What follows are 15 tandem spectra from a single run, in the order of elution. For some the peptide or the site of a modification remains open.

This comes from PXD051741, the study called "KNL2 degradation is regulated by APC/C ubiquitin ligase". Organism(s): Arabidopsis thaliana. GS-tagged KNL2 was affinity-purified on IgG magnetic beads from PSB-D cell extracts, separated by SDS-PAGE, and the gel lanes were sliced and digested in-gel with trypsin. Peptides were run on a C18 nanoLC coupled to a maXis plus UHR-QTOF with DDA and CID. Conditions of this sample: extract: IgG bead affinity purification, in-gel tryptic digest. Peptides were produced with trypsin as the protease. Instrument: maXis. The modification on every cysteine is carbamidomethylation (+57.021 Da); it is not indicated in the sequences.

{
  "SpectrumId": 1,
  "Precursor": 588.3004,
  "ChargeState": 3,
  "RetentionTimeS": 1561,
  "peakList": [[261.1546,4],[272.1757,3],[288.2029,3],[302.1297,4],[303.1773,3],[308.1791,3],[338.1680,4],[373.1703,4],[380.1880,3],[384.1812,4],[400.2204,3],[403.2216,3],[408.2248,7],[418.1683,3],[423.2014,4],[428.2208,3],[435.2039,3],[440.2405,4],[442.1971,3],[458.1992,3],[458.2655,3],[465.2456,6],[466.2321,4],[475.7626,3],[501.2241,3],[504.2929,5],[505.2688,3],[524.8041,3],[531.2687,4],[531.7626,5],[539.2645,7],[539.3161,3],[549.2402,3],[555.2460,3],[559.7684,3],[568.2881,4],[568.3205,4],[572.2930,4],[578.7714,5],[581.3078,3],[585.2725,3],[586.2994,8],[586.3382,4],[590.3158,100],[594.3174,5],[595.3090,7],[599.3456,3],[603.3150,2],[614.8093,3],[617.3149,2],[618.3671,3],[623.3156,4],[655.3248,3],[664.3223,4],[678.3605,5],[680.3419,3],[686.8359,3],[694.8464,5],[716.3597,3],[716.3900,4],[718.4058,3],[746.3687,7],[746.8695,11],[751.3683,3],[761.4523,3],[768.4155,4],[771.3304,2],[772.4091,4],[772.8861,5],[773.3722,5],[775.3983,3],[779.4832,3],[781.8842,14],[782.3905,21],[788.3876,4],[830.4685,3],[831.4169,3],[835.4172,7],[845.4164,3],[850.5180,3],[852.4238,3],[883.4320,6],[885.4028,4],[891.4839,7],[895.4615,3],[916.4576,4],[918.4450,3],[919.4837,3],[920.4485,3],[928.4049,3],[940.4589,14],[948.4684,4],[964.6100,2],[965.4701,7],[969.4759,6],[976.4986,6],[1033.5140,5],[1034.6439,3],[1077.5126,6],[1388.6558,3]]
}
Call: SIATEALHGDISQHQR
Confidence in the match: 99%
Share of listed intensity explained: 23%
Peak assignments:
y2	303.1773
b8-H2O(2+)	403.2216
y3	440.2405
y9(2+)	539.2645
y4	568.2881
y5	655.3248
y12-H2O(2+)	686.8359
y13(2+)	746.3687
y13(2+) M+1	746.8695
y6	768.4155
y14-H2O(2+)	772.8861
y14-NH3(2+)	773.3722
y14(2+)	781.8842
y14(2+) M+1	782.3905
y7	883.4320
y8	940.4589
y9	1077.5126

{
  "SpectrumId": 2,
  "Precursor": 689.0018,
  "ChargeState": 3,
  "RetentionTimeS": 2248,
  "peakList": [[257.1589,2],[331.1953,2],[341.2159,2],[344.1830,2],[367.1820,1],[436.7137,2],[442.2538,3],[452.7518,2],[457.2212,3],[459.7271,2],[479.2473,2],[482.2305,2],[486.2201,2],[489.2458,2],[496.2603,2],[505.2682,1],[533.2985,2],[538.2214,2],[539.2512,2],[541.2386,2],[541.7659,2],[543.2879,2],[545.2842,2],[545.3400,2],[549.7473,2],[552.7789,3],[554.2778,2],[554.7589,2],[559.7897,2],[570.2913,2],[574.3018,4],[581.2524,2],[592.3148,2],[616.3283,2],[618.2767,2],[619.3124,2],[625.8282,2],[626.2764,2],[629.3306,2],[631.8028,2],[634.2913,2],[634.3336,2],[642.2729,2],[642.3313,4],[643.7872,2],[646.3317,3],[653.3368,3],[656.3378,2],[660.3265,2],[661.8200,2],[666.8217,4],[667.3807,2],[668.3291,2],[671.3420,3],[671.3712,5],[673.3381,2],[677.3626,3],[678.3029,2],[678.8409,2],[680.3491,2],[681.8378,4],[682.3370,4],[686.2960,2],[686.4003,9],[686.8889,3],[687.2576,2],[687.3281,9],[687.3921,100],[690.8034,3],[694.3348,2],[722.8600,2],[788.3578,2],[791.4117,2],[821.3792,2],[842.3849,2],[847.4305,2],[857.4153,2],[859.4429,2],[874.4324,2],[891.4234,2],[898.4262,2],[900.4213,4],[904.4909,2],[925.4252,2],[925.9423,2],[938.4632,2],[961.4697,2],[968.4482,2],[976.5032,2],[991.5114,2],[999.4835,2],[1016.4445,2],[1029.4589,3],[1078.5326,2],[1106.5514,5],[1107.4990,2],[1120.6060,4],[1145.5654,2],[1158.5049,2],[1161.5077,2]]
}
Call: KTM[+15.9949]EINPEN[+0.9840]SIMDELRK
Confidence in the match: 30%
Peak assignments:
b6(2+)	367.1820
y7(2+)	452.7518
y8(2+)	496.2603
y4	545.3400
b10(2+)	581.2524
b5	619.3124
y11(2+)	666.8217
y6	791.4117
y7	904.4909
y8	991.5114
y9	1106.5514
b10	1161.5077

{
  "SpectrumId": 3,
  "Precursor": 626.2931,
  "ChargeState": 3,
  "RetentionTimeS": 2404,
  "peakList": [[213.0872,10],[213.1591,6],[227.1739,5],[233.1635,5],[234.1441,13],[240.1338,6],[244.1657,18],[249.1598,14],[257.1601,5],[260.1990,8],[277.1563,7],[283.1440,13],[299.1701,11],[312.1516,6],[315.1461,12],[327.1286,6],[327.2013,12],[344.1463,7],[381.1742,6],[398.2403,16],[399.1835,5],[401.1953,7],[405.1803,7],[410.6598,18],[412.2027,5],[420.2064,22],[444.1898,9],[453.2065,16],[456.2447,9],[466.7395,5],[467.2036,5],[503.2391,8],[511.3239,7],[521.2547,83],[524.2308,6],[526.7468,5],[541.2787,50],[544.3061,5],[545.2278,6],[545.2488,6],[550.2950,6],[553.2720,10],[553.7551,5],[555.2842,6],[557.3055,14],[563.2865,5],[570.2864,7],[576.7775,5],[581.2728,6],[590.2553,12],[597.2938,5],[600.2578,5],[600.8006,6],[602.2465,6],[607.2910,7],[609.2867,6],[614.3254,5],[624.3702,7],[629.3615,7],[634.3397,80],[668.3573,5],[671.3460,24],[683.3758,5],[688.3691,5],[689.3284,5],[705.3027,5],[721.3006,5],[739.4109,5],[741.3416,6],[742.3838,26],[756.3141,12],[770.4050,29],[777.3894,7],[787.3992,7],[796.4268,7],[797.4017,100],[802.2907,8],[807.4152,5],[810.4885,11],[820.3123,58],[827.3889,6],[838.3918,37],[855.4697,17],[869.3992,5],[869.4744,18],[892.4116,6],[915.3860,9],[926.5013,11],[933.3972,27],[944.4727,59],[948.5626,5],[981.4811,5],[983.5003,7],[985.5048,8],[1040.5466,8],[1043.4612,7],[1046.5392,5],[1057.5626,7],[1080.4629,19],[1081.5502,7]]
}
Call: M[+15.9949]KEGQN[+0.9840]DIFYITGESK
Confidence in the match: 95%
Share of listed intensity explained: 44%
Peak assignments:
y2	234.1441
internal YI-CO	249.1598
internal YI	277.1563
internal N[+0.9840]DI	344.1463
b3	405.1803
b7(2+)	410.6598
y4	420.2064
b4-H2O	444.1898
b8(2+)	467.2036
y5	521.2547
b5	590.2553
y6	634.3397
b7-CH4SO	756.3141
y7	797.4017
b7	820.3123
b8-CH4SO	869.3992
b8-H2O	915.3860
b8	933.3972
y8	944.4727
y9	1057.5626
b9	1080.4629

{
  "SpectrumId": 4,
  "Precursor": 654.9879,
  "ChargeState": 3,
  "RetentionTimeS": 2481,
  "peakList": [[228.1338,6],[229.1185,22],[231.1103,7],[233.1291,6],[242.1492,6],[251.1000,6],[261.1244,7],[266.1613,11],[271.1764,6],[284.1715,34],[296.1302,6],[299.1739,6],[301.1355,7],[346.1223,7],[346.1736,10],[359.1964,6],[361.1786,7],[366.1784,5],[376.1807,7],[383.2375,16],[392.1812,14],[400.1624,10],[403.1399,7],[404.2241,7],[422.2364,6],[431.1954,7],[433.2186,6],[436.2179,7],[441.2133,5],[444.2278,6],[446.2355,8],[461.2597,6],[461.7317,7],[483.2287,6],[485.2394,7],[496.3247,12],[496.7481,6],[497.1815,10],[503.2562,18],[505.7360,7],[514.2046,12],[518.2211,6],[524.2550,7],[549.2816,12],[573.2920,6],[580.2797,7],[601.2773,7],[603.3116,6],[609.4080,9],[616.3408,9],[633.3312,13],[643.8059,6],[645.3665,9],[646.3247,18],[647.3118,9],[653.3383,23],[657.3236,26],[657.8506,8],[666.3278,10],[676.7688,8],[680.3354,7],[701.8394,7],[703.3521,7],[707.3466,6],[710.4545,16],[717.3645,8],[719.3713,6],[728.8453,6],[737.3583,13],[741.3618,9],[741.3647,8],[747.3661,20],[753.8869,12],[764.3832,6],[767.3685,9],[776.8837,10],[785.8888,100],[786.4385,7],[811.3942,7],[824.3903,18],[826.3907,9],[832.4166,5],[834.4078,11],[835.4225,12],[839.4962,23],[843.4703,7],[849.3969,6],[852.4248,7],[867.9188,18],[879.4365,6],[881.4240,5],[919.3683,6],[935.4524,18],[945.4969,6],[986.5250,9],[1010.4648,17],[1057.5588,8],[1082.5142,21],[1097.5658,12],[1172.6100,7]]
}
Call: LDYPAACNAM[+15.9949]ETLLVHK at M+1
Confidence in the match: 99%
Share of listed intensity explained: 36%
Peak assignments:
b2	229.1185
y2-H2O	266.1613
y2	284.1715
y3	383.2375
b3	392.1812
internal PAAC	400.1624
y4	496.3247
internal PAACN	514.2046
y5	609.4080
y11-H2O(2+)	657.3236
y11(2+)	666.3278
y12(2+)	701.8394
y6	710.4545
y13-NH3(2+)	728.8453
y13(2+)	737.3583
y14-CH4SO(2+)	753.8869
y14-H2O(2+)	776.8837
y14(2+)	785.8888
y7	839.4962
y8	986.5250
y9	1057.5588

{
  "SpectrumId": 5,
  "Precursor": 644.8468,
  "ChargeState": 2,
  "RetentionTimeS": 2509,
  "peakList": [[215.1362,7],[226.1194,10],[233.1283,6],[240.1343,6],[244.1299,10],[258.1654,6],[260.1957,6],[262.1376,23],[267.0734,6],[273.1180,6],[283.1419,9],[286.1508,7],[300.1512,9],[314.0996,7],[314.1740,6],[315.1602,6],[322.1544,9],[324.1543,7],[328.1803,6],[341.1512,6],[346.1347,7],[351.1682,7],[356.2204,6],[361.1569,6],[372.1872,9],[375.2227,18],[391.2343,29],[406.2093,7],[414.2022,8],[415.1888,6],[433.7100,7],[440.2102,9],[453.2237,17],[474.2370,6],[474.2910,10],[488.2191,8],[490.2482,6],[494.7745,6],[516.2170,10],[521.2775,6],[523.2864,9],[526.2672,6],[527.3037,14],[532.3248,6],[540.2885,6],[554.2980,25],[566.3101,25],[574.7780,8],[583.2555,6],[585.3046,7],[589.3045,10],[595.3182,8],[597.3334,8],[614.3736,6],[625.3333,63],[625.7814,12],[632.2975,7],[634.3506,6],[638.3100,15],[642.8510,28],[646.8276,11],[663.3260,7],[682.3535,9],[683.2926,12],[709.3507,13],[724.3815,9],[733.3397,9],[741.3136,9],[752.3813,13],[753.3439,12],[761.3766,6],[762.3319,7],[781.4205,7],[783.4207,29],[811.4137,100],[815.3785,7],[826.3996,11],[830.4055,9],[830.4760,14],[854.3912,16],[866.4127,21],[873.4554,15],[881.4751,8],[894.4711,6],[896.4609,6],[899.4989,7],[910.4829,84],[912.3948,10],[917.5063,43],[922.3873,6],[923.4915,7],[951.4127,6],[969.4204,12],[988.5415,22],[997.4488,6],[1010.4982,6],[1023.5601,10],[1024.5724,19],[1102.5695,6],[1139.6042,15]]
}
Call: VSNASDALDKLR
Confidence in the match: 85%
Share of listed intensity explained: 10%
Peak assignments:
b3-H2O	283.1419
b4	372.1872
y9(2+)	494.7745
y11(2+)	595.3182
y7	830.4760
y8-H2O	899.4989
y8	917.5063
y9	988.5415

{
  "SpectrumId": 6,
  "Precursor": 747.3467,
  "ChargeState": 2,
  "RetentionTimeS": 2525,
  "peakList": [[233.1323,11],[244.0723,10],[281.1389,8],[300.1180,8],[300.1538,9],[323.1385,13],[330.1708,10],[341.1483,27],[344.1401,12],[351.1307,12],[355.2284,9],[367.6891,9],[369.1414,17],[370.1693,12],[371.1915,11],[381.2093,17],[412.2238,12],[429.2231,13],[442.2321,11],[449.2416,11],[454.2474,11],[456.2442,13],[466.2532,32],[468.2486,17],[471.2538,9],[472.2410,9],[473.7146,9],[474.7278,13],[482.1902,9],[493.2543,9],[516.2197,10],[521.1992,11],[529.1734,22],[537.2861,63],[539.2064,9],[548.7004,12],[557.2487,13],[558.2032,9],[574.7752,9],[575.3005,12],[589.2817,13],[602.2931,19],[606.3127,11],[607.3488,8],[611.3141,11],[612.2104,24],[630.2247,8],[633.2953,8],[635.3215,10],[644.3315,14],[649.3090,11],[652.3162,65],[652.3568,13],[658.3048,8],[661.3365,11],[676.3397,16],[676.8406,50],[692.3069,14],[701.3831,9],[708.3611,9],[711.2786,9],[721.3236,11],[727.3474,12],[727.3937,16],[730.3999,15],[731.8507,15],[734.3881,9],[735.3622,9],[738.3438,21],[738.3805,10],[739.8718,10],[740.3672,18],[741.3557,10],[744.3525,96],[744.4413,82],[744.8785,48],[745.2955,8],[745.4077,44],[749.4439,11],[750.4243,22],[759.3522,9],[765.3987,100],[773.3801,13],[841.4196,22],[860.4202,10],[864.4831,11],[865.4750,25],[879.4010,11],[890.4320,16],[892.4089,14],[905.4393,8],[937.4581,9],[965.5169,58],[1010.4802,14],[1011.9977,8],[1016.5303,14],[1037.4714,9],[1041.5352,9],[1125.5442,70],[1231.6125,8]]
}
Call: [+42.0106]-YYCTVIDAPGHR
Confidence in the match: 80%
Peak assignments:
internal IDA	300.1538
a2	341.1483
b2-H2O	351.1307
b2	369.1414
y4	466.2532
b3	529.1734
y5	537.2861
b4-H2O	612.2104
b4	630.2247
y6	652.3162
b5-H2O	711.2786
precursor-H2O(2+)	738.3438
y7	765.3987
y8	864.4831
y9	965.5169
y10	1125.5442

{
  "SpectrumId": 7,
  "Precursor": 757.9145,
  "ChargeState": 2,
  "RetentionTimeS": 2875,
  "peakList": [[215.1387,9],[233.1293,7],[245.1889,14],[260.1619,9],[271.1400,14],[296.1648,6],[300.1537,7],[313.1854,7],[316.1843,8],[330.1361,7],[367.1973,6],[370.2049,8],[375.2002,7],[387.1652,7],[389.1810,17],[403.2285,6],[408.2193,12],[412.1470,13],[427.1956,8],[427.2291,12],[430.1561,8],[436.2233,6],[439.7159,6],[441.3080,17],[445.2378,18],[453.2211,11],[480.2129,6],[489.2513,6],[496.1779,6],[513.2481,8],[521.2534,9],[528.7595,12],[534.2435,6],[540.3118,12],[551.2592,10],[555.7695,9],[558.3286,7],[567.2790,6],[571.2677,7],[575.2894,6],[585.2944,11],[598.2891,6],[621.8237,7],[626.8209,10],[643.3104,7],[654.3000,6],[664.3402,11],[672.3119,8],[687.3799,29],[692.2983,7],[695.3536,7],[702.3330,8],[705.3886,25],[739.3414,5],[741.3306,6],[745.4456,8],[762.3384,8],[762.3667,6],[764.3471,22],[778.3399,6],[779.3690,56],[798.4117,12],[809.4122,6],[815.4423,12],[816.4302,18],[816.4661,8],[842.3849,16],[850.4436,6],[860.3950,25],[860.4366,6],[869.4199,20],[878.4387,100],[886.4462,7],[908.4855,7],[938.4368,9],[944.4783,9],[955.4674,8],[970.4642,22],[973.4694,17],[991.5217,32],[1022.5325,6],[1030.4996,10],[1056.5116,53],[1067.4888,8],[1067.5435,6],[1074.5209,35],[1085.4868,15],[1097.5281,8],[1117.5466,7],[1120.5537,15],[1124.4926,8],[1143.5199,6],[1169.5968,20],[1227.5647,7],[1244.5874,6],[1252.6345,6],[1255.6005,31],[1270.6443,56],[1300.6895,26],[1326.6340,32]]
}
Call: TITGFQTHSTPVLL
Confidence in the match: 70%
Peak assignments:
b2	215.1387
y2	245.1889
b3	316.1843
internal THST	427.1956
y4	441.3080
b10-H2O(2+)	528.7595
b12-H2O(2+)	626.8209
b8-NH3	869.4199
b8	886.4462
b9-H2O	955.4674
b9	973.4694
b10-H2O	1056.5116
b10	1074.5209
b12-H2O	1252.6345
b12	1270.6443
y12	1300.6895

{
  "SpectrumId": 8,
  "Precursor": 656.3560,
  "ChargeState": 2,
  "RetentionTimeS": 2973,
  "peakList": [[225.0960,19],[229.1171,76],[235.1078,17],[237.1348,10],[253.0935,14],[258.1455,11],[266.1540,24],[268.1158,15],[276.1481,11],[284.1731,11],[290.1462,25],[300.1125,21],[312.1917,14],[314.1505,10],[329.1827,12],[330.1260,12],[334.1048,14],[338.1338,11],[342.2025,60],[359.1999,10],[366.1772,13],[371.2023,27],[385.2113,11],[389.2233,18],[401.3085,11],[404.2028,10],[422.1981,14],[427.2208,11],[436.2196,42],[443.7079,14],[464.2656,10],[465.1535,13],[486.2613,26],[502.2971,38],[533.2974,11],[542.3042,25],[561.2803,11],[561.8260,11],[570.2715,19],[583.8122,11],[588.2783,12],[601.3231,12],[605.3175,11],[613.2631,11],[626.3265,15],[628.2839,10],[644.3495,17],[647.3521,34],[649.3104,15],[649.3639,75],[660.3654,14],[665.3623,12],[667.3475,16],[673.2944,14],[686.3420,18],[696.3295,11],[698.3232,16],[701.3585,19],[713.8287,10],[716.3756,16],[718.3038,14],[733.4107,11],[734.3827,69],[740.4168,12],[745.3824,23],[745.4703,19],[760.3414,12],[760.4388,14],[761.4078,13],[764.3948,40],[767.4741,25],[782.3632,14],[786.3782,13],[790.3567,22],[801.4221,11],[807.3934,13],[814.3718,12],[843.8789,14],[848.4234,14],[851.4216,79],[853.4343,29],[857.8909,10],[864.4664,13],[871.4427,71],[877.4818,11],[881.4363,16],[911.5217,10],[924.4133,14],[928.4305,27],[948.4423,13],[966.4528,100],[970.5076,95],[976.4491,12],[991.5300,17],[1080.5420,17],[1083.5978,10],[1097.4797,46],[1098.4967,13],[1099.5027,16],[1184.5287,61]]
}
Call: DLIVHSLYSHK
Confidence in the match: 99%
Share of listed intensity explained: 29%
Peak assignments:
b2	229.1171
y2	284.1731
b3	342.2025
y3	371.2023
y7-H2O(2+)	427.2208
y7(2+)	436.2196
y9-H2O(2+)	533.2974
y9(2+)	542.3042
y5	647.3521
b6	665.3623
y6-H2O	716.3756
y6	734.3827
b7-H2O	760.4388
y7-H2O	853.4343
y7	871.4427
y8	970.5076
y9	1083.5978

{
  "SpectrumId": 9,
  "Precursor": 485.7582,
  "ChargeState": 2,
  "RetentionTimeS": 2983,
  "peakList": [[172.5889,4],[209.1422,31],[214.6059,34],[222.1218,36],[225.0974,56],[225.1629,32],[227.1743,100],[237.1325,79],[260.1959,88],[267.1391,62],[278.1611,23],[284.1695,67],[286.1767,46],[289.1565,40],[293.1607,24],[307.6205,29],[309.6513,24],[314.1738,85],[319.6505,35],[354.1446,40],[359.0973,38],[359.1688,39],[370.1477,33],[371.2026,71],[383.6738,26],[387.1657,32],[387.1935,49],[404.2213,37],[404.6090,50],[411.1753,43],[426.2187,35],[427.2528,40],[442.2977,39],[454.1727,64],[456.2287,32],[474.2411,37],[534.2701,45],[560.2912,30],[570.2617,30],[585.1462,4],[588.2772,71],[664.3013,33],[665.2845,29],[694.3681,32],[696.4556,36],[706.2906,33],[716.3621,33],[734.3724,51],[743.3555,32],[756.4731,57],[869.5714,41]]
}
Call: VHSLYSHK
Confidence in the match: 95%
Share of listed intensity explained: 20%
Peak assignments:
a2	209.1422
b2	237.1325
y2-NH3	267.1391
y2	284.1695
y3	371.2026
y4	534.2701
y6-H2O	716.3621
y6	734.3724

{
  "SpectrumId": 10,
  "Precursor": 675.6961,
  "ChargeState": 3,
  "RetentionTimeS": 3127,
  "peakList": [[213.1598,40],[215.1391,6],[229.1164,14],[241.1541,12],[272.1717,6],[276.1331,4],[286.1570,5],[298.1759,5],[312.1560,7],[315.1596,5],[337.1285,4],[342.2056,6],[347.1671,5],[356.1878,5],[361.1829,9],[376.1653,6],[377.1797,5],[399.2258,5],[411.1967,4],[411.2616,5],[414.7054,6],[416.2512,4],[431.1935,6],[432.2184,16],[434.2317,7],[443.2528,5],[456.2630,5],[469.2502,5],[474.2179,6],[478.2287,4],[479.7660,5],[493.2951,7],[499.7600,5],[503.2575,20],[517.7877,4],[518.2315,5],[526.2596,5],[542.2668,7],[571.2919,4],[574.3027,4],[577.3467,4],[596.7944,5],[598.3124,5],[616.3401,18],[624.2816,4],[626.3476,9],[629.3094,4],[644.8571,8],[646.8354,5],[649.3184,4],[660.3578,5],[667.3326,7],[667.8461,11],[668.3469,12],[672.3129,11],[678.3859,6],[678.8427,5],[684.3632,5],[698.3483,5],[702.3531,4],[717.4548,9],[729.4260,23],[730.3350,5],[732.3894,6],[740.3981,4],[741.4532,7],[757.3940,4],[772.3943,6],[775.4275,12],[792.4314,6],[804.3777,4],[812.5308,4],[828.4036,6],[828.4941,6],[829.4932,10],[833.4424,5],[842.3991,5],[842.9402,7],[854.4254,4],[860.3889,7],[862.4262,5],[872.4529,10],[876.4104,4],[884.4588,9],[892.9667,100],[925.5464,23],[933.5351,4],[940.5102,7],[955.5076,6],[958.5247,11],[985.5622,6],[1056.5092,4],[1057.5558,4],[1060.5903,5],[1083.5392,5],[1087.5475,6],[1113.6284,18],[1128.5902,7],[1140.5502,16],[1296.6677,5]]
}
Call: [+26.0157]-TITGFQTHSTPVLLAAGER
Confidence in the match: 80%
Peak assignments:
a2	213.1598
internal IT	215.1391
b2	241.1541
internal FQ	276.1331
internal TPV	298.1759
b3	342.2056
y3	361.1829
internal FQT	377.1797
b4	399.2258
internal TPVL	411.2616
y4	432.2184
y5	503.2575
y6	616.3401
y7	729.4260
y14(2+)	740.3981
b7-H2O	757.3940
y8	828.4941
y16-H2O(2+)	833.4424
y17-NH3(2+)	884.4588
y17(2+)	892.9667
y9	925.5464
y18-H2O(2+)	940.5102
y11	1113.6284
b12	1296.6677

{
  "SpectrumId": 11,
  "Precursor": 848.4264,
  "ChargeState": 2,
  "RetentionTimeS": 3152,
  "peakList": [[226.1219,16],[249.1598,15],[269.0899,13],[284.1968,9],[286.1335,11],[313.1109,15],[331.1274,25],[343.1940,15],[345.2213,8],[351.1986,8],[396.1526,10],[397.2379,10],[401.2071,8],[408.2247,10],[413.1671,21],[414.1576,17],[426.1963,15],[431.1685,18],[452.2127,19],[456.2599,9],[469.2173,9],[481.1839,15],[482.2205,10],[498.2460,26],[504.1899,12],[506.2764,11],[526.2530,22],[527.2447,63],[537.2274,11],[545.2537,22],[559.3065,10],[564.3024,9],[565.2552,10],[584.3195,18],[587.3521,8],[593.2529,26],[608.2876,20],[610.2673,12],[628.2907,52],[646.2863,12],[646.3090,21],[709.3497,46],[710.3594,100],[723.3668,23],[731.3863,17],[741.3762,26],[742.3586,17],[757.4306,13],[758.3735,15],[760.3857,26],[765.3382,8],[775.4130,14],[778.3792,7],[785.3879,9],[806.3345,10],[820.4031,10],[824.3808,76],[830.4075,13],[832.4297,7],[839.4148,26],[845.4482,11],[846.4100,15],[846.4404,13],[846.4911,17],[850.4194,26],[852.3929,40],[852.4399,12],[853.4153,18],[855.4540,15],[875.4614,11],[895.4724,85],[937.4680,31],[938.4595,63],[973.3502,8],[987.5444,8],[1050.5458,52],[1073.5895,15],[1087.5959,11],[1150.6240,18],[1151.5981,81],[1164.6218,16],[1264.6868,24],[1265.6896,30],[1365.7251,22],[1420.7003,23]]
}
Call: TN[+0.9840]NTLTIIDSGIGM[+15.9949]TK
Confidence in the match: 80%
Other contenders: TNN[+0.9840]TLTIIDSGIGM[+15.9949]TK (20%)
These differ only in where the modification sits.
Peak assignments (top candidate):
b3-H2O	313.1109
b3	331.1274
b4-H2O	414.1576
y4	452.2127
b5-H2O	527.2447
b5	545.2537
b6-H2O	628.2907
b6	646.3090
y7	709.3497
y14-H2O(2+)	731.3863
b7-H2O	741.3762
b7-NH3	742.3586
y8-CH4SO	760.3857
y8	824.3808
precursor-H2O(2+)	839.4148
b8-NH3	855.4540
y9	937.4680
y10	1050.5458
y11-CH4SO	1087.5959
y11	1151.5981
y12	1264.6868
y12 M+1	1265.6896
y13	1365.7251

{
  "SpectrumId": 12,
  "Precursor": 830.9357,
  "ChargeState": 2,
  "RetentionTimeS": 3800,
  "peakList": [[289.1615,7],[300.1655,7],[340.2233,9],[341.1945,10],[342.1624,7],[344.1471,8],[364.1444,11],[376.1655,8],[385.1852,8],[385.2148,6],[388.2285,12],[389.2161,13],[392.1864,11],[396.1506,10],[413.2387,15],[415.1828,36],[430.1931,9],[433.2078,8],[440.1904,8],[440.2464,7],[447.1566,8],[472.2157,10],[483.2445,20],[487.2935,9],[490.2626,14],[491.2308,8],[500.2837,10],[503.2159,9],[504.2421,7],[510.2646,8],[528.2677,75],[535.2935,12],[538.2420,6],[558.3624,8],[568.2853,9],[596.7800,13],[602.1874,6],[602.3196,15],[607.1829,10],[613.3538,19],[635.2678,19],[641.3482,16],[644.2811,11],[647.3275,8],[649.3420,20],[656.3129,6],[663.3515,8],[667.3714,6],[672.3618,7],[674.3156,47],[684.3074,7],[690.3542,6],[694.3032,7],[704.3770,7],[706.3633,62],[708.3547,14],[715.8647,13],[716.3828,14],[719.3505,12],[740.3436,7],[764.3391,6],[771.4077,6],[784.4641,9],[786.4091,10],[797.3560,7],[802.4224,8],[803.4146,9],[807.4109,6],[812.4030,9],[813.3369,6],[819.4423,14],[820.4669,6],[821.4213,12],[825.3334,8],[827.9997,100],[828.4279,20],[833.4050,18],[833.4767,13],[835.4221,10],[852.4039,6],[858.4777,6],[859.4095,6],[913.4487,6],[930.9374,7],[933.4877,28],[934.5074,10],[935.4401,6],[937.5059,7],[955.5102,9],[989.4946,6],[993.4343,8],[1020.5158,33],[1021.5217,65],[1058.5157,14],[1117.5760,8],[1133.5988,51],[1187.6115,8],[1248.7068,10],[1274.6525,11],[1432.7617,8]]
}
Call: LN[+0.9840]GELLSNLGNFVNR
Confidence in the match: 95%
Share of listed intensity explained: 33%
Peak assignments:
y2	289.1615
y3	388.2285
internal GELL	413.2387
b4	415.1828
b5-H2O	510.2646
b5	528.2677
y4	535.2935
a6	613.3538
b6	641.3482
y5	649.3420
y6	706.3633
y13-NH3(2+)	708.3547
y7-NH3	802.4224
y7	819.4423
y8	933.4877
b9-H2O	937.5059
b9	955.5102
y9	1020.5158
y10	1133.5988
y13	1432.7617

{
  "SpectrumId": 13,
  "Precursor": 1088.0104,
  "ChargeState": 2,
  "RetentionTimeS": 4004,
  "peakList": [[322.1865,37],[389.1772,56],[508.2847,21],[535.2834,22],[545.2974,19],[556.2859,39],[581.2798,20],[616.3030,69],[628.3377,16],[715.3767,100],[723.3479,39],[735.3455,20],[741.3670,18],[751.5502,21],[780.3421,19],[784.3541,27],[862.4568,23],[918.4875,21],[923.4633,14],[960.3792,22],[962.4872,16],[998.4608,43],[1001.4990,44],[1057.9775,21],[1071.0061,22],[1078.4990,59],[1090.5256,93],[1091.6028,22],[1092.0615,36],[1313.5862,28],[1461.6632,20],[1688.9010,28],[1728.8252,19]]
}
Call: [+26.0157]-SQFVQVFNNSPDETAYFR
Confidence in the match: 40%
Peak assignments:
y2	322.1865
b3	389.1772
y4	556.2859
b5	616.3030
b6	715.3767
b7	862.4568
y8	998.4608
b9	1090.5256
y11	1313.5862

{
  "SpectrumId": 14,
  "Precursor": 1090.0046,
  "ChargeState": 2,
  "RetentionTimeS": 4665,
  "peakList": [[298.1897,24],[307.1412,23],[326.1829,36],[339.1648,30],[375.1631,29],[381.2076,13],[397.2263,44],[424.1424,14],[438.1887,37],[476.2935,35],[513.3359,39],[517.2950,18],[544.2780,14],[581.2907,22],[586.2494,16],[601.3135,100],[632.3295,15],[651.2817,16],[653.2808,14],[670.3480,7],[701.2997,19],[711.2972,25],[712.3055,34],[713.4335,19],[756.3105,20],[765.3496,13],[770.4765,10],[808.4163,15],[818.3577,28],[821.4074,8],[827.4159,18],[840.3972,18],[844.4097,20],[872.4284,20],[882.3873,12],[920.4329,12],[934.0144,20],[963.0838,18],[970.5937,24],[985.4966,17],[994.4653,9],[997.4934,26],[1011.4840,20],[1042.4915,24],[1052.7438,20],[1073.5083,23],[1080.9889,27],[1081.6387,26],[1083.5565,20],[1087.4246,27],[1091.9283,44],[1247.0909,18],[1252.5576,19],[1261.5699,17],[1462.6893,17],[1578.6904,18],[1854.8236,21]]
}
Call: [+26.0157]-IWAFGPETTGPNMVVDMCK
Confidence in the match: 40%
Peak assignments:
a2	298.1897
y2	307.1412
b2	326.1829
b3	397.2263
y3	438.1887
b5	601.3135
y15(2+)	818.3577
b7	827.4159
y7	882.3873
b9-H2O	1011.4840
precursor-H2O(2+)	1080.9889
y14	1578.6904
b17-H2O	1854.8236

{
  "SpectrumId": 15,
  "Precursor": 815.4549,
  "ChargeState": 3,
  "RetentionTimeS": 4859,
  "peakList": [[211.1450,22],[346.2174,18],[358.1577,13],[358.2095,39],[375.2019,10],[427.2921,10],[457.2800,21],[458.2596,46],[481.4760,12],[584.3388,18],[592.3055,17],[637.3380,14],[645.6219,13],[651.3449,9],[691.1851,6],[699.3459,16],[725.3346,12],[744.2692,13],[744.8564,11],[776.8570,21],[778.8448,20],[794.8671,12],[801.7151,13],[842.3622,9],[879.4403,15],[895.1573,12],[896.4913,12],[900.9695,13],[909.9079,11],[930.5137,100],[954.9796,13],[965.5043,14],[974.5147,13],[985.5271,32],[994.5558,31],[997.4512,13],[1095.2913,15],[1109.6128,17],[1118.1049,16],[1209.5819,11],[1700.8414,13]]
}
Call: [+26.0157]-ALFVQPTLLLLDEPTNHLDLR
Confidence in the match: 40%
Peak assignments:
b2	211.1450
internal LDE	358.1577
b3	358.2095
y6-H2O(2+)	375.2019
b4	457.2800
y16(2+)	930.5137
y8	965.5043
y17-H2O(2+)	985.5271
y17(2+)	994.5558
y10	1209.5819